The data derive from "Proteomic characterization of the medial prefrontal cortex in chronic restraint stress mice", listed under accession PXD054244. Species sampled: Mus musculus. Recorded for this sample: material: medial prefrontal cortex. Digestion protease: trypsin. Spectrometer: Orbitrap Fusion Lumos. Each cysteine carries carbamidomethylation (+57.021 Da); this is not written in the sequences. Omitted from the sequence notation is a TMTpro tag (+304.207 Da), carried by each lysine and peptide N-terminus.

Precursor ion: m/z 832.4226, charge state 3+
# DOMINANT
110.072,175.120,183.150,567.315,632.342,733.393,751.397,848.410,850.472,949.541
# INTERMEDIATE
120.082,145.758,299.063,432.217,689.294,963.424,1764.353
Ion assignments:
mz,ion
175.120,y(1) +R
432.217,y(4) +GEA
632.342,y(6) +SL
848.410,y(8) +TD
567.315,b(2) +FD
751.397,b(4) +PS
850.472,b(5) +V
949.541,b(6) +V
733.393,b(4)-H2O
120.082,imm F
Ranked matches:
1. FDPSVVPLQNMDTDSLGEAR - 90%
Modified residues: only the fixed ones; Elemental formula: C101[13C]7H172N26[15N]2O37S; Matched intensity: 73%; Protein match: tRNA (cytosine(72)-C(5))-methyltransferase NSUN6 (Nsun6, Q7TS68); Protein positions: 424-443; Taxon: Mus musculus